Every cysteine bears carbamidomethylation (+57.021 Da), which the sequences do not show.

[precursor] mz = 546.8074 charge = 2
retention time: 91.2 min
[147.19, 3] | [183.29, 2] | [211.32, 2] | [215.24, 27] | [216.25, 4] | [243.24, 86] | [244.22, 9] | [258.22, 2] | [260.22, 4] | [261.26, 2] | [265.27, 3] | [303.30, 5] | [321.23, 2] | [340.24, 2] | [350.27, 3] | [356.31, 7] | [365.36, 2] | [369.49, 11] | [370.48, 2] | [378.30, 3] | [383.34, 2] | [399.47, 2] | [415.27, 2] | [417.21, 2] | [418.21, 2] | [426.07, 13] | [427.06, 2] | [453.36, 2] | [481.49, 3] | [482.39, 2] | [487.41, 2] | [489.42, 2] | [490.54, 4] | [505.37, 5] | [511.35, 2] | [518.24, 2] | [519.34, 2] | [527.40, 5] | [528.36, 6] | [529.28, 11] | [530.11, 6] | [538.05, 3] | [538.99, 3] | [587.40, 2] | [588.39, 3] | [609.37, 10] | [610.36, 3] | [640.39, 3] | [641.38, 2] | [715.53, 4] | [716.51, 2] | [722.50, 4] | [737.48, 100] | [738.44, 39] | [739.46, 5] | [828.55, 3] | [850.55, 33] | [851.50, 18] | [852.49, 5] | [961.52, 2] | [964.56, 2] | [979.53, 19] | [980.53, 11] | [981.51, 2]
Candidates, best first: not identified

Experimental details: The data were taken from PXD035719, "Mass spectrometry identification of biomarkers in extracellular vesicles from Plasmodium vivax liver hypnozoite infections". The sample: material: plasma extracellular vesicles. Digestion: trypsin. Instrument: Orbitrap Fusion Lumos, HCD. Fragment tolerance: 0.5 m/z.